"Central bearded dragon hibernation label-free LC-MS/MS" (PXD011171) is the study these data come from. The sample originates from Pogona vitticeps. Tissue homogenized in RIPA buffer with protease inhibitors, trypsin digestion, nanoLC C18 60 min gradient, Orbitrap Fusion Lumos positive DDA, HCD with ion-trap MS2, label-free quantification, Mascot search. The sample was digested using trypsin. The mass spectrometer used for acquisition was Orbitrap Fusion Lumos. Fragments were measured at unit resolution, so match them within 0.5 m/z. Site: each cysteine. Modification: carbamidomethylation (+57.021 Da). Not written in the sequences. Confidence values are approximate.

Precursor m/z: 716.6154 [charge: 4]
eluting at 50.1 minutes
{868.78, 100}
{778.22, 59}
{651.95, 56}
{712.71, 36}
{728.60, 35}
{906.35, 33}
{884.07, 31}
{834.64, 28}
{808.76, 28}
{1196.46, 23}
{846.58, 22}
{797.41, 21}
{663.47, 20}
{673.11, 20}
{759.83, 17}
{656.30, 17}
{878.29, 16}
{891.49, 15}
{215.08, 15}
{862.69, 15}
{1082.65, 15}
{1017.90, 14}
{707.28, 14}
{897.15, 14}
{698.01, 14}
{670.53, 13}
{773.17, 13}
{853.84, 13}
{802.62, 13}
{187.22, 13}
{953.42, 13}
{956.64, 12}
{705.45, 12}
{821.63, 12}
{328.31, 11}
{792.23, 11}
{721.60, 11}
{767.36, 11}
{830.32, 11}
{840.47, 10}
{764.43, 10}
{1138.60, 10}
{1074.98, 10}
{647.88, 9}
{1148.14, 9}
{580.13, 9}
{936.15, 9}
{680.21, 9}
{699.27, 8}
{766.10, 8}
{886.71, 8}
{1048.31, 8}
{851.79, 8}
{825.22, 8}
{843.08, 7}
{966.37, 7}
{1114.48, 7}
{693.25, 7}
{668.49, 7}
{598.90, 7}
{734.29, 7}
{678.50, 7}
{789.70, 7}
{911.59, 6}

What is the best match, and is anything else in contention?
* TLLIKTVETRDGQVINETSHHDDLE [99%]

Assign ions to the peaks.
868.78 b23+++, 778.22 b14++, 728.60 b13++, 906.35 b24+++, 884.07 y23+++, 834.64 b15++, 1196.46 y10, 797.41 y14++, 891.49 b16++, 215.08 b2, 1082.65 y9, 670.53 b6, 187.22 a2, 953.42 y8, 328.31 b3, 830.32 b22+++, 1138.60 b10-NH3, 1148.14 y20++, 699.27 y18+++, 1048.31 y18++, 598.90 y10++

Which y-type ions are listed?
y8, y9, y10, y14, y18, y20 and y23.

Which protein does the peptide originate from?
Vimentin (VIM, A0A6J0UNM8), residues 439 to 463.